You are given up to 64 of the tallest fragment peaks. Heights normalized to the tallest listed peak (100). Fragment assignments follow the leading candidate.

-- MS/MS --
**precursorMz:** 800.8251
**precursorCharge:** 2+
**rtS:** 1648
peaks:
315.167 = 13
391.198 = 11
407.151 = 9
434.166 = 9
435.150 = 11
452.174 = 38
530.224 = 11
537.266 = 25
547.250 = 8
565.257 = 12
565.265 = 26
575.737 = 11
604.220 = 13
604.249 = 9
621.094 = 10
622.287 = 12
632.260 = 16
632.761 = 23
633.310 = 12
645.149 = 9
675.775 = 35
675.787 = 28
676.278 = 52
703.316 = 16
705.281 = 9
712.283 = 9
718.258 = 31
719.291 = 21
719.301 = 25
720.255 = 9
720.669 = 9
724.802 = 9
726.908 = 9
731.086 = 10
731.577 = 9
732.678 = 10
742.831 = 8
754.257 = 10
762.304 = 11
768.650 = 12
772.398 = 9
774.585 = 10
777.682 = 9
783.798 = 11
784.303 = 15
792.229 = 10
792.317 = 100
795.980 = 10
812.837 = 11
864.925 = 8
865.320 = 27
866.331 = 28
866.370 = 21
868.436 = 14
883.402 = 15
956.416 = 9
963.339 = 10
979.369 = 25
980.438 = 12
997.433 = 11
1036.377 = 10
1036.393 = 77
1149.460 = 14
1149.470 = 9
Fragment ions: 604.22 [y4+], 718.26 [y5+], 865.32 [y6+], 979.37 [y7+], 1036.39 [y8+], 1149.47 [y9+], 632.26 [y10++], 675.78 [y11++], 719.29 [y12++], 452.17 [b4+], 565.27 [b5+], 622.29 [b6+], 883.40 [b8+], 997.43 [b9+], 434.17 [b4-H2O+], 435.15 [b4-NH3+], 547.25 [b5-H2O+], 719.30 [b7-NH3+], 866.37 [b8-NH3+], 537.27 [a5+], 792.32 [parent-NH3++], 315.17 [int. SNL], 632.76 [y10++ isotope], 676.28 [y11++ isotope], 866.33 [y6+ isotope]
Suggested sequence: YSSNLGNFNY[Phospho]GER (confident)
Mods: phosphorylation on Y10; Chemical formula: C66H94N19O26P; Theoretical neutral mass: 1599.6355 Da; Precursor error: +0.1 ppm; Backbone bonds with an ion: 9 of 12; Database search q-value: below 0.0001; Protein: Isoform 1 of Apoptosis inhibitor 5 (API5, Q9BZZ5-1); Protein positions: 488-500; Residues whose order the peaks leave open: Y10-R13

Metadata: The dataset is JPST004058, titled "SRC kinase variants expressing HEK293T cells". Biological source: Homo sapiens. Recorded for this sample: strain: HEK293T; material: cell lysate; extract: TiO2 phosphopeptide enrichment. The protease here was trypsin.